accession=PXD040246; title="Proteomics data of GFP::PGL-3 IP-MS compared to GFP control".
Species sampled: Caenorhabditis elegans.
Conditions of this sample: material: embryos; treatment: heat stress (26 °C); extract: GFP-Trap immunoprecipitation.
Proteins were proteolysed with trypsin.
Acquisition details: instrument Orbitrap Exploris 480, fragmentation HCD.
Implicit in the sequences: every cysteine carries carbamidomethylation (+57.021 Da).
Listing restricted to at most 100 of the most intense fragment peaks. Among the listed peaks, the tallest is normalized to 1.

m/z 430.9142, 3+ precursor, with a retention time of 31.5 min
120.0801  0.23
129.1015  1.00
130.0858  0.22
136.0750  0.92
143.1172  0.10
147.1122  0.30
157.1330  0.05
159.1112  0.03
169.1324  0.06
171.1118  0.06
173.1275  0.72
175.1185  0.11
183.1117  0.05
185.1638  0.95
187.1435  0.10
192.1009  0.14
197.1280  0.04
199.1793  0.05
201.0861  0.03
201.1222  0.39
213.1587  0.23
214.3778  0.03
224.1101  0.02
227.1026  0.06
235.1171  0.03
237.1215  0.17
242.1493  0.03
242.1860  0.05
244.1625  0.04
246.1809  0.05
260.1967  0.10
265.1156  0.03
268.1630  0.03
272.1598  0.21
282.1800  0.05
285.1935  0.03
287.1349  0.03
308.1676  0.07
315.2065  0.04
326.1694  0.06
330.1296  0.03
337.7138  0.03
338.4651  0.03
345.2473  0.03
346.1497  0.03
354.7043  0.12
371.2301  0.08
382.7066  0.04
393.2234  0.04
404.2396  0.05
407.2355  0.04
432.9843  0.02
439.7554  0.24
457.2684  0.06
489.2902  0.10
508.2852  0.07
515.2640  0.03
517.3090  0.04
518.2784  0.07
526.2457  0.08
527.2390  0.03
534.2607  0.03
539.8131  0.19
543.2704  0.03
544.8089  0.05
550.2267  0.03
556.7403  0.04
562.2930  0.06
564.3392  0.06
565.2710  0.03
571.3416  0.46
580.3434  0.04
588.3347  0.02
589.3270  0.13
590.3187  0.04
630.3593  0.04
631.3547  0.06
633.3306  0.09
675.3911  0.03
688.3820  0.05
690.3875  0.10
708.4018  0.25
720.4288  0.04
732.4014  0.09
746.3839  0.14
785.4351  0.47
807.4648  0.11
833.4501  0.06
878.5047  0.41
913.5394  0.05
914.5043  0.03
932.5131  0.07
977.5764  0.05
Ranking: {"YTLKPVAEELK": 0.99}
Modifications: none
Theoretical neutral mass: 1289.7231 Da
Precursor error: -1.8 ppm
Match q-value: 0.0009
Species: Caenorhabditis elegans
Measured neutral mass: 1289.721 Da
Matched peaks: 129.1015 -> y1-H2O, 136.0750 -> imm(Y), 785.4351 -> y7, 147.1122 -> y1, 130.0858 -> y1-NH3, 237.1215 -> a2, 589.3270 -> y5, 260.1967 -> y2, 371.2301 -> y3-H2O, 526.2457 -> int. PVAEE, 518.2784 -> y4, 564.3392 -> y10++, 457.2684 -> y8++, 913.5394 -> y8, 688.3820 -> y6, 242.1860 -> y2-H2O, 393.2234 -> y7++, 265.1156 -> b2, 268.1630 -> int. PVA, 330.1296 -> int. AEE